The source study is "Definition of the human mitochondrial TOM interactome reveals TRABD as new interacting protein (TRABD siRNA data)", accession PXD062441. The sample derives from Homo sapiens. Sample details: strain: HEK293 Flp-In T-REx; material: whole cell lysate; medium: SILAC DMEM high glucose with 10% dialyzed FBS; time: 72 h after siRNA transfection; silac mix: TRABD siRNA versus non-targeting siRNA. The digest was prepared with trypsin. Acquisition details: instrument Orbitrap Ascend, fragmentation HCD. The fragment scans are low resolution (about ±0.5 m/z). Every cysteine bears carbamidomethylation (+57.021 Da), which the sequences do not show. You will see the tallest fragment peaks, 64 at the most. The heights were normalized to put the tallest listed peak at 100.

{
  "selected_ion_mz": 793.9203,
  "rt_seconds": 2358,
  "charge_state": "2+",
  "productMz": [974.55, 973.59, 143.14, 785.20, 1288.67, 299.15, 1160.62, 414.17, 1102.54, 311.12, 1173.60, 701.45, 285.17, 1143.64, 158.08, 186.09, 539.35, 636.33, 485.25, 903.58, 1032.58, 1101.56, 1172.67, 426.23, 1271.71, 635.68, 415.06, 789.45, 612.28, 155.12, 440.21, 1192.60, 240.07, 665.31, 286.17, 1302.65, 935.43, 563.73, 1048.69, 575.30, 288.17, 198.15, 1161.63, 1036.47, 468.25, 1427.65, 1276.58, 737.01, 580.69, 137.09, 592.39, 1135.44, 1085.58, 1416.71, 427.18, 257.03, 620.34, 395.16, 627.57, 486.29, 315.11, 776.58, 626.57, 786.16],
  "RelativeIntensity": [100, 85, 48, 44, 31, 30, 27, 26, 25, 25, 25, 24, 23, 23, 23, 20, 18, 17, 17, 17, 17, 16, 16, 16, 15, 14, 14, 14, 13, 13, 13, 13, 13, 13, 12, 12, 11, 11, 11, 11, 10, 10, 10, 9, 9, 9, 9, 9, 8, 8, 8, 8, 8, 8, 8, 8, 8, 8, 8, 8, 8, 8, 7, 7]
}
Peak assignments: y1 +K[Label:13C(6)15N(2)] = 155.12, y3 +GV = 311.12, y4 +D = 426.23, y5 +I = 539.35, y7 +HI = 789.45, y7++ = 395.16, y8 +N = 903.58, y9 +E = 1032.58, y10 +Q = 1160.62, y11 +Q = 1288.67, y12++ +L = 701.45, y13++ +A = 737.01, b2 +NA = 186.09, b3 +L = 299.15, b4 +Q = 427.18, b8 = 935.43, b8++ = 468.25, b11 +IID = 1276.58, y1-H2O = 137.09, a2 = 158.08, b10-H2O or y10-NH3 = 1143.64, p-H2O++ = 785.20
Ranking:
1. NALQQENHIIDGVK[Label:13C(6)15N(2)], 99%
Molecular formula: C61[13C]6H111N19[15N]2O23; Calculated mass: 1585.8304 Da; Precursor mass error: -2.7 ppm